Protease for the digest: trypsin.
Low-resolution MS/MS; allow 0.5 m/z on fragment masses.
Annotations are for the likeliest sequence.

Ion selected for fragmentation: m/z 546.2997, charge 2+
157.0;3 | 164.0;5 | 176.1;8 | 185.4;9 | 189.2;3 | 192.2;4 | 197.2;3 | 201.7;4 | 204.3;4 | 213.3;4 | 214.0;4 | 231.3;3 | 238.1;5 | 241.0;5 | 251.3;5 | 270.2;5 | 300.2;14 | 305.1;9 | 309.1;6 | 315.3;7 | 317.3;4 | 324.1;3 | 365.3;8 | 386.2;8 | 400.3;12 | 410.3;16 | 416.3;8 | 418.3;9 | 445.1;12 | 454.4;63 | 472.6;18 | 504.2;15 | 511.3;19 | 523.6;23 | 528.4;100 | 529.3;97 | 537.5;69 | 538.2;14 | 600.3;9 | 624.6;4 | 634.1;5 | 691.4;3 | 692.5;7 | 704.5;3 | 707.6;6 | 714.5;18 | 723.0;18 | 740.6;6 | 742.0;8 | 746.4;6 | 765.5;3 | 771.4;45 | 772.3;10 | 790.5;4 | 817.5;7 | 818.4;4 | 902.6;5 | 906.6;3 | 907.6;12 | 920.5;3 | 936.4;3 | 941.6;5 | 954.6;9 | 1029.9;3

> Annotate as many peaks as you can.
m/z 400.3: y_3 +QSR(+10.01)
m/z 600.3: y_5 +AE
m/z 714.5: y_6 +N
m/z 771.4: y_7 +G
m/z 386.2: y_7++
m/z 692.5: b_7
m/z 185.4: y_1 or b_2
m/z 454.4: y_8++ or b_9++
m/z 511.3: y_4-H2O or y_9++
m/z 907.6: y_8 or b_9
m/z 537.5: precursor-H2O++
m/z 538.2: precursor-NH3++
m/z 772.3: y_7 M+1

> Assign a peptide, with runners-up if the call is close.
* AIK(+8.01)GNAEQSR(+10.01) - high, 99%

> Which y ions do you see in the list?
y3, y5, y6 and y7.

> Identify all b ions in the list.
b7.

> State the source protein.
Amino acid ABC transporter, amino acid-binding protein (NWMN_2313, A0A0H3KAB2), residues 204 to 213.